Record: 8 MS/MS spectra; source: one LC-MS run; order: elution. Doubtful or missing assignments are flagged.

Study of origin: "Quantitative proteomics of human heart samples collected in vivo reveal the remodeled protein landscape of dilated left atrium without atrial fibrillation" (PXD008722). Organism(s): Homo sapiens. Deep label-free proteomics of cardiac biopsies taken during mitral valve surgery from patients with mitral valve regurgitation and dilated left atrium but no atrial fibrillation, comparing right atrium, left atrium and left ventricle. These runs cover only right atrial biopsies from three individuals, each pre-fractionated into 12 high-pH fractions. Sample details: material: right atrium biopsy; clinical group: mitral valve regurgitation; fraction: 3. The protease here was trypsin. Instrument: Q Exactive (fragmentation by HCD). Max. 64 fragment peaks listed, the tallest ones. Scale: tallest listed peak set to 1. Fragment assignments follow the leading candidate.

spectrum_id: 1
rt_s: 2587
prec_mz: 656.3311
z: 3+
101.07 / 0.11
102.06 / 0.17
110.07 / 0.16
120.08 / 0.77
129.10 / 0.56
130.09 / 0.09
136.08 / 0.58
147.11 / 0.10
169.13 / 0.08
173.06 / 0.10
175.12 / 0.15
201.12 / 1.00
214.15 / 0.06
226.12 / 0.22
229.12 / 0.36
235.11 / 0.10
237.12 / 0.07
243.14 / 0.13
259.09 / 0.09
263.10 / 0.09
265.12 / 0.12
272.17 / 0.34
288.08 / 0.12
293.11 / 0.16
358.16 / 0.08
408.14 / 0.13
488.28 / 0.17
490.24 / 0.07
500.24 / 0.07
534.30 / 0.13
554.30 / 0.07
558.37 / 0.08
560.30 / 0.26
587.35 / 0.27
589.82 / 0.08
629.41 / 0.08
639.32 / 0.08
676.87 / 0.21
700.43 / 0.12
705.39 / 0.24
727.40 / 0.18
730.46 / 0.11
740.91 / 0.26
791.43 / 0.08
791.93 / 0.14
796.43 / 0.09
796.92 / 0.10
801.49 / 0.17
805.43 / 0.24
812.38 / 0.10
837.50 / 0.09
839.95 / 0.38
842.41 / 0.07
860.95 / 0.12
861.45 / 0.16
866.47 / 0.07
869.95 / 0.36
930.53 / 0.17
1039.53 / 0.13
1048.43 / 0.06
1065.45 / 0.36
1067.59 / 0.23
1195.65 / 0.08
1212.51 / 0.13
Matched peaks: 120.08 imm F, 839.95 y14^2+, 587.35 y5, 560.30 y14^3+, 676.87 y11^2+, 727.40 y12^2+, 102.06 imm E, 488.28 y4, 110.07 imm H, 175.12 y1, 791.93 y13^2+ M+1, 288.08 b3, 700.43 y6, 101.07 imm Q, 173.06 b2, 837.50 y7, 791.43 y13^2+
Possible peptides:
- N(deam)GDPQTPRFDHLVAIER at M+1: 90%
Formula: C85H132N26O28
Theoretical neutral mass: 1964.9704 Da
Intensity explained: 30%
Measured neutral mass: 1965.971 Da (M+1 peak)
Order not shown by the fragments: N1-G2, P7-D10, A14-E16

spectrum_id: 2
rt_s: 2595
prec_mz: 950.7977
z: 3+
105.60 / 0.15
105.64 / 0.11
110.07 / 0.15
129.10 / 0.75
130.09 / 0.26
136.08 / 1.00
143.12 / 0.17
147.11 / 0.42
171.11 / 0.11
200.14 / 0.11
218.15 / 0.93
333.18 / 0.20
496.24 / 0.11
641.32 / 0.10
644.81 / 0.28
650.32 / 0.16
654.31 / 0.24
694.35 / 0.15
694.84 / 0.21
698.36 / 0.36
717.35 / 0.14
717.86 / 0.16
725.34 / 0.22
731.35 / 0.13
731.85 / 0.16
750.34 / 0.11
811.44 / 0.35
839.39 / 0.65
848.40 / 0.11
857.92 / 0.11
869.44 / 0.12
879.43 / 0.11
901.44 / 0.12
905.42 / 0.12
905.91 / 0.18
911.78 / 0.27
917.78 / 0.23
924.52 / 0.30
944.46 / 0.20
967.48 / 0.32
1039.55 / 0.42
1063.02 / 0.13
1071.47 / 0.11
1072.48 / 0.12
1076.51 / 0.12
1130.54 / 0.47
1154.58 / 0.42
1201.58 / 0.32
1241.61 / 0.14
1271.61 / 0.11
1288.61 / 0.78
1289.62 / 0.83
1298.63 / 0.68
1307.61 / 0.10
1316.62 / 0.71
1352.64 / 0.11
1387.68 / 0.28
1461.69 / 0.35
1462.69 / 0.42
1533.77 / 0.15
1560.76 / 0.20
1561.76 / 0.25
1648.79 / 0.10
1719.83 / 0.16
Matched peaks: 136.08 imm Y, 218.15 y2, 1289.62 y12 M+1, 1288.61 y12, 129.10 y1-18, 1298.63 b13, 839.39 y8, 1130.54 y10, 147.11 y1, 1462.69 b14 M+1, 1154.58 b11, 1039.55 b10, 698.36 b7, 811.44 b8, 1461.69 b14, 967.48 y9, 1201.58 y11, 924.52 b9, 1387.68 y13, 644.81 y12^2+, 130.09 y1-17, 1561.76 b15 M+1, 654.31 y6, 725.34 y7, 694.84 y13^2+ M+1, 1560.76 b15, 333.18 y3, 944.46 p-17^3+, 905.91 y17^2+ M+1, 143.12 a2, 731.85 b14^2+ M+1, 694.35 y13^2+, 1241.61 b12, 731.35 b14^2+, 905.42 y17^2+, 171.11 b2, 200.14 y2-18, 496.24 y4, 1307.61 b25-17^2+
Possible peptides:
- GIAGRQDILDDSGYVSAYKNAGTYDAK at M+2: 99%
Formula: C123H190N34O44
Theoretical neutral mass: 2847.3675 Da
Intensity explained: 77%
Measured neutral mass: 2849.371 Da (M+2 peak)
Order not shown by the fragments: G1-I2, A3-D7, G22-T23

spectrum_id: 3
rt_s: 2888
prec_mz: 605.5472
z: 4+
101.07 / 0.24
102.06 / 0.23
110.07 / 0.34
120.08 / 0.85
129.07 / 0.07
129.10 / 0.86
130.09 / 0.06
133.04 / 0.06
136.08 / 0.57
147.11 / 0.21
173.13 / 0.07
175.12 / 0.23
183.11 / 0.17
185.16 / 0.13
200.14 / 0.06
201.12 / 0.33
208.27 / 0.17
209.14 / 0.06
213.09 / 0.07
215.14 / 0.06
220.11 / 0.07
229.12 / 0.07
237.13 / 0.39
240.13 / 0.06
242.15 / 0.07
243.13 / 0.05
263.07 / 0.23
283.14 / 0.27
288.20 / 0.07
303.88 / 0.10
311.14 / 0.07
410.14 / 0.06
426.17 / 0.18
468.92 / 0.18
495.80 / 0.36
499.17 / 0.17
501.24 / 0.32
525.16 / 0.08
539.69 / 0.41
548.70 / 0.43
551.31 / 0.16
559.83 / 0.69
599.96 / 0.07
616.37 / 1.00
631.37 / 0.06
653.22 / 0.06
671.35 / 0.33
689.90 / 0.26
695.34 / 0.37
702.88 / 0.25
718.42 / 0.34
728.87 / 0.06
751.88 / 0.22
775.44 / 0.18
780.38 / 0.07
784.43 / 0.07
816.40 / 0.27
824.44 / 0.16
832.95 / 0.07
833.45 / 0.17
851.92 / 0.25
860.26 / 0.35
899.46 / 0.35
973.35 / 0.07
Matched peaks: 616.37 y10^2+, 120.08 imm F, 559.83 y9^2+, 495.80 y8^2+, 718.42 y12^2+, 110.07 imm H, 689.90 y11^2+, 101.07 imm Q, 175.12 y1, 263.07 b2, 775.44 y13^2+, 833.45 y14^2+ M+1, 824.44 y14-17^2+, 551.31 y9-17^2+, 525.16 b4, 832.95 y14^2+, 653.22 b5, 410.14 b3
Possible peptides:
- M(ox)DFDQTDNGFLQLNHVRVPR at M+1: 99%
Formula: C104H160N32O33S
Theoretical neutral mass: 2417.1546 Da
Intensity explained: 38%
Measured neutral mass: 2418.160 Da (M+1 peak)
Order not shown by the fragments: M1-D2, L13-P19

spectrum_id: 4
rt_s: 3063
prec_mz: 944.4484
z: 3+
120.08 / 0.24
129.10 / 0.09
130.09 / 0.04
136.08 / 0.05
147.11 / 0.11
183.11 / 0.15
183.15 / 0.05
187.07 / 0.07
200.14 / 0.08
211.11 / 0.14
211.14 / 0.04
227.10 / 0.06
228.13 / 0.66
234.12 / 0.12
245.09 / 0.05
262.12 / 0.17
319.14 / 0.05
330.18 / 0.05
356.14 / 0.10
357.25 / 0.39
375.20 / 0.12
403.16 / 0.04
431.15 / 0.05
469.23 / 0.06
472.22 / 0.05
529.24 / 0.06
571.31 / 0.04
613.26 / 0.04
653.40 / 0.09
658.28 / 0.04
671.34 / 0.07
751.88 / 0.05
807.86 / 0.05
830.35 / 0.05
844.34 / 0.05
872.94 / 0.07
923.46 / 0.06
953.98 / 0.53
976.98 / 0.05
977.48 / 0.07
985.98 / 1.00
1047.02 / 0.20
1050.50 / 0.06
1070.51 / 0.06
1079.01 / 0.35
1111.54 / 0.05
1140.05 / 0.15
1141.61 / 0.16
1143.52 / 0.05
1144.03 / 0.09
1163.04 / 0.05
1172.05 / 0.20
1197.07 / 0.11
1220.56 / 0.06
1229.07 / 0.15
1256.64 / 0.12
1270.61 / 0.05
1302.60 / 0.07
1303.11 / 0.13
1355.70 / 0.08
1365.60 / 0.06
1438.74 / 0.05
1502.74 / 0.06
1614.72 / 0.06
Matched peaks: 985.98 y16^2+, 228.13 b2, 953.98 y16-64^2+, 357.25 y3, 1079.01 y18^2+, 120.08 imm F, 1172.05 y20^2+, 1047.02 y18-64^2+, 262.12 internal NF, 1141.61 y9, 1140.05 y20-64^2+, 1229.07 y21^2+, 211.11 b2-17, 1303.11 y22^2+ M+1, 1256.64 y10, 375.20 b3, 234.12 internal NF-28, 1197.07 y21-64^2+, 147.11 y1, 356.14 internal EPE, 653.40 y6, 129.10 y1-18, 1355.70 y11, 200.14 a2, 977.48 y16-17^2+, 187.07 internal GE, 1302.60 y22^2+, 872.94 y14^2+, 1050.50 y17^2+, 1070.51 y18-17^2+, 1220.56 y21-17^2+, 1502.74 y12, 529.24 b5-17, 227.10 internal EP, 469.23 internal PEEL, 472.22 b4-17, 1270.61 y22-64^2+, 1438.74 y12-64, 183.15 internal PL-28, 976.98 y16-18^2+, 319.14 internal FNG, 844.34 b8-17, 1163.04 y20-18^2+, 751.88 y12^2+, 571.31 y9^2+, 211.14 internal PL, 130.09 y1-17, 658.28 b6-17
Possible peptides:
- LNFNGEGEPEELM(ox)VDNW(diox)RPAQPLK: 85%
Formula: C123H187N33O42S
Theoretical neutral mass: 2830.3232 Da
Intensity explained: 88%
Measured neutral mass: 2830.323 Da
Order not shown by the fragments: L1-N2, G5-E6, P9-E10, E11-L12, N16-R18, P19-Q21, P22-L23

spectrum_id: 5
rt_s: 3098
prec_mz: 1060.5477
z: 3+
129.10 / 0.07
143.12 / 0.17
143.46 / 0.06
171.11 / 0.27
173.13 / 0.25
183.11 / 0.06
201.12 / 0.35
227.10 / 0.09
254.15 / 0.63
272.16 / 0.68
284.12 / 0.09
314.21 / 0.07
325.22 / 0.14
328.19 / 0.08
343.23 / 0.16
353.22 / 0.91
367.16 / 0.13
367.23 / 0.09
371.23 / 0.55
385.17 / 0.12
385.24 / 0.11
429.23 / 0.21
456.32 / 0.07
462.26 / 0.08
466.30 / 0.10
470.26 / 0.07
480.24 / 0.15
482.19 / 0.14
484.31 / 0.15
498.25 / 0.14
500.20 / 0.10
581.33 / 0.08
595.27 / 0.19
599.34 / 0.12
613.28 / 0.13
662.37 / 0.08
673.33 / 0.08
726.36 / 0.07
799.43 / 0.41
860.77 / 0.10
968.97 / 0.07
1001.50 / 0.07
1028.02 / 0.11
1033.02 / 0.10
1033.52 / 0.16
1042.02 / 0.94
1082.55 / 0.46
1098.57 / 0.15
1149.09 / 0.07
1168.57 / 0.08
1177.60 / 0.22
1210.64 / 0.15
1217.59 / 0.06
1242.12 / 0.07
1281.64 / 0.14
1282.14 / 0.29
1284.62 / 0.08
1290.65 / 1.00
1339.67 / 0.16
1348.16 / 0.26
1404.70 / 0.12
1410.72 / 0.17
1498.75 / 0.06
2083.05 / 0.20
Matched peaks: 1290.65 y24^2+, 1042.02 y19^2+, 353.22 b4-18, 272.16 b3, 254.15 b3-18, 371.23 b4, 1082.55 y10, 799.43 y7, 201.12 internal VT, 1282.14 y24-17^2+, 171.11 b2, 1348.16 y25^2+, 173.13 internal VT-28, 1177.60 y22^2+, 429.23 internal TVID, 2083.05 y19, 143.12 a2, 1410.72 y13, 343.23 a4, 1033.52 y19-17^2+, 1098.57 y20^2+, 1210.64 y11, 484.31 b5, 1281.64 y24-18^2+, 498.25 internal PEGTI, 599.34 b6, 1404.70 y26^2+, 385.17 internal PEGT, 466.30 b5-18, 1033.02 y19-18^2+, 284.12 internal PEG, 227.10 internal PE, 662.37 y6, 328.19 internal VID, 673.33 internal PTNFNV, 581.33 b6-18, 462.26 y4, 129.10 y1-18, 1242.12 y23^2+, 314.21 internal TVI, 1149.09 y21^2+, 456.32 a5, 183.11 internal VT-18
Possible peptides:
- AVTVIDPEGTIPTNFNVAEKPADHSLSEVK at M+1: 99%
Formula: C140H224N36O48
Theoretical neutral mass: 3177.6194 Da
Intensity explained: 83%
Measured neutral mass: 3178.621 Da (M+1 peak)
Order not shown by the fragments: A1-V2, P12-V17, A18-E19, P21-D23, S25-L26, S27-K30

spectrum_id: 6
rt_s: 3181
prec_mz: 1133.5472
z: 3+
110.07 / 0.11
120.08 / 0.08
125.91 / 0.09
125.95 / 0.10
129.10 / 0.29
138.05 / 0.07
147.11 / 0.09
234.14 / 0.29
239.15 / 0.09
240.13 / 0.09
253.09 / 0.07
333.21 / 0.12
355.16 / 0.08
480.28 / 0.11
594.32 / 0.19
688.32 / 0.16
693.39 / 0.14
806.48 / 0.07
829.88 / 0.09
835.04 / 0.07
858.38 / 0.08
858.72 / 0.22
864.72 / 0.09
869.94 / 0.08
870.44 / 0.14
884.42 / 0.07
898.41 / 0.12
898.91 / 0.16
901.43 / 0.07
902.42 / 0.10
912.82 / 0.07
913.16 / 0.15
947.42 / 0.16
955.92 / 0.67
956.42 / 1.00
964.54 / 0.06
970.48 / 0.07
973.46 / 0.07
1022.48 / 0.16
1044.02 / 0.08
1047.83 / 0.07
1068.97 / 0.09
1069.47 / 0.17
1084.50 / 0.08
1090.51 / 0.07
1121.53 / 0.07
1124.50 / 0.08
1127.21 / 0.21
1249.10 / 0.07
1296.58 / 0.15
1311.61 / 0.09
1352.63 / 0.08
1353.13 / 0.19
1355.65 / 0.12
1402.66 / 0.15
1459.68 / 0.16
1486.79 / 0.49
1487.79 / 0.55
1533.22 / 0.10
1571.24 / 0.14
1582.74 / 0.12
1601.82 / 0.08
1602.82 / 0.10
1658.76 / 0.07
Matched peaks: 956.42 b17^2+ M+1, 955.92 b17^2+, 1487.79 y14, 129.10 y1-18, 234.14 y2, 1127.21 p-18^3+, 594.32 y5, 1353.13 b25^2+, 1069.47 b19^2+ M+1, 898.91 b16^2+ M+1, 1459.68 b27^2+, 947.42 b17-17^2+, 688.32 b7, 1402.66 b26^2+, 1296.58 b24^2+, 693.39 y6, 1571.24 y29^2+, 870.44 y16^2+, 898.41 b16^2+, 333.21 y3, 1582.74 b29^2+, 1355.65 y24^2+, 480.28 y4, 110.07 imm H, 1602.82 y15, 1533.22 b28^2+, 1068.97 b19^2+, 1311.61 b12, 147.11 y1, 829.88 b15^2+, 239.15 b2-18, 240.13 b2-17, 120.08 b2-18^2+, 1124.50 b20-18^2+, 1044.02 y19^2+, 1047.83 y29^3+, 1658.76 b15, 884.42 b9-17, 1249.10 y22^2+, 806.48 y7, 901.43 b9, 1090.51 y30^3+, 253.09 internal HD, 970.48 y18^2+, 964.54 y9
Possible peptides:
- KQGSATDNVC(cam)HLFAEHDPEQ(deam)PASAIVNFVSK at M+1: 60%
- KQGSATDNVC(cam)HLFAEHDPEQPASAIVNFVSK at M+2: 30%
A deamidated peptide is hard to tell from a heavier isotope of the unmodified one.
Measured neutral mass: 3397.620 Da (M+1 peak)

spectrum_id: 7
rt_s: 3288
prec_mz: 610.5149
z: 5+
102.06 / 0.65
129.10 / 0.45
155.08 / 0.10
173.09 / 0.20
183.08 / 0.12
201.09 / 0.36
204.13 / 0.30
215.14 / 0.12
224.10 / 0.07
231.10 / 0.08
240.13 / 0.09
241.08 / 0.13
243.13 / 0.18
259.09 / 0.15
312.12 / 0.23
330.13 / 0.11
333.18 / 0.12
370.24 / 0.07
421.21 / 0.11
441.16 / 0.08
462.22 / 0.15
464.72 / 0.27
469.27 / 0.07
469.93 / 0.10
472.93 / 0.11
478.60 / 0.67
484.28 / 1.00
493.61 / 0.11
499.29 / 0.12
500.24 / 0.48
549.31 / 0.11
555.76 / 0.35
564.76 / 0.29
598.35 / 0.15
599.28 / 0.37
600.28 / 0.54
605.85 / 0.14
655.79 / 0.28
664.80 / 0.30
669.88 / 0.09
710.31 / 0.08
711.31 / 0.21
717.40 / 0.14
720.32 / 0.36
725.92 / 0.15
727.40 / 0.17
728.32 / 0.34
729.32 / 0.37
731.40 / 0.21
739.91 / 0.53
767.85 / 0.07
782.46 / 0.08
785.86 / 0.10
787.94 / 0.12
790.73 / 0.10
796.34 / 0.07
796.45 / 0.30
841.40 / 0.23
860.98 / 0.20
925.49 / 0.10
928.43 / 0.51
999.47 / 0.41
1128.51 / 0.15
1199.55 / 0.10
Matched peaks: 484.28 internal LELQ, 102.06 imm E, 600.28 y11^2+, 739.91 b13^2+, 928.43 y8, 500.24 y9^2+, 129.10 y1-18, 999.47 y9, 729.32 y13^2+, 599.28 y5, 720.32 y13-18^2+, 201.09 internal EA, 555.76 y10-18^2+, 728.32 y6, 664.80 y12^2+, 204.13 y2, 796.45 b14^2+, 564.76 y10^2+, 655.79 y12-18^2+, 464.72 y8^2+, 312.12 internal EEA-18, 841.40 y7, 731.40 b13-17^2+, 173.09 internal EA-28, 860.98 b15^2+, 243.13 internal LE, 727.40 b6, 259.09 internal EE, 462.22 y4, 598.35 b5, 1128.51 y10, 605.85 b10^2+, 241.08 internal EE-18, 499.29 b4, 215.14 internal LE-28, 333.18 y3, 183.08 internal EA-18, 787.94 b14-17^2+, 549.31 b9^2+, 493.61 b13^3+, 330.13 internal EEA, 421.21 y7^2+, 925.49 b16^2+, 1199.55 y11, 785.86 y14^2+, 469.93 b12^3+, 240.13 b2-17, 669.88 b11^2+, 710.31 y6-18, 231.10 internal EE-28, 370.24 b3
Possible peptides:
- KQLEVEKLELQS(-h2o)ALEEAEASLEHEEGK: 85%
Formula: C131H214N34O49
Theoretical neutral mass: 3047.5299 Da
Intensity explained: 87%
Measured neutral mass: 3047.538 Da
Order not shown by the fragments: K1-L3, K7-E9, G26-K27

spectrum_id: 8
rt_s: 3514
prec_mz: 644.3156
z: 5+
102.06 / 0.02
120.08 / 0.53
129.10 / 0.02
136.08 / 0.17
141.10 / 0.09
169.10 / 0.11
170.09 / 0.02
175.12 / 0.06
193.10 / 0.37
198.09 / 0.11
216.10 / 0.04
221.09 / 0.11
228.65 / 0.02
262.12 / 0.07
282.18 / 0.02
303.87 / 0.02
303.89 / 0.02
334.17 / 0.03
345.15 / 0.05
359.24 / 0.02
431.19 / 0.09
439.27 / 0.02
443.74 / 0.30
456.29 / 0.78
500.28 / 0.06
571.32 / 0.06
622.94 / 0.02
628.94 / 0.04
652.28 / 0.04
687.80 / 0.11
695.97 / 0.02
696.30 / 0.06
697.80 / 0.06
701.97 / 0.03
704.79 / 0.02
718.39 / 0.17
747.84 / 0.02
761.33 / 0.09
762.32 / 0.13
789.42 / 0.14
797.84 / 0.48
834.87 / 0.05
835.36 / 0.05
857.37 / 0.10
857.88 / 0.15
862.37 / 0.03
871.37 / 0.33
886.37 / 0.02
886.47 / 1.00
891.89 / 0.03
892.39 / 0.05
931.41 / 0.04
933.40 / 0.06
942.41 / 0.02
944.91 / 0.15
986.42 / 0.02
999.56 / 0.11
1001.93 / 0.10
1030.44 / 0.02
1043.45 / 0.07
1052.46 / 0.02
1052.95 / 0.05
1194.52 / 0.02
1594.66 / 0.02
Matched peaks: 886.47 y8, 456.29 y4, 120.08 imm F, 797.84 b15^2+, 193.10 a2, 871.37 b16^2+, 443.74 y8^2+, 718.39 y6, 136.08 imm Y, 944.91 b17^2+, 789.42 y7, 762.32 b14^2+, 999.56 y9, 169.10 internal PA, 198.09 internal NT-18, 221.09 b2, 1001.93 b18^2+, 431.19 internal PAFD, 141.10 internal PA-28, 262.12 internal FN, 1043.45 b19-18^2+, 175.12 y1, 697.80 b13^2+, 571.32 y5, 500.28 y9^2+, 1052.95 b19^2+ M+1, 216.10 internal NT, 334.17 b3, 862.37 b16-18^2+, 701.97 b19^3+, 439.27 y4-17, 102.06 imm E, 1052.46 b19^2+, 282.18 internal LPA, 228.65 y4^2+, 1194.52 b11, 359.24 y3, 986.42 b9
Possible peptides:
- GYLEDEHAAAHAEEAFFNTILPAFDPALR at M+2: 99%
Formula: C147H211N37O45
Theoretical neutral mass: 3214.5360 Da
Intensity explained: 84%
Measured neutral mass: 3216.542 Da (M+2 peak)
Order not shown by the fragments: G1-Y2, E4-A9, A10-H11, A12-E13, A27-L28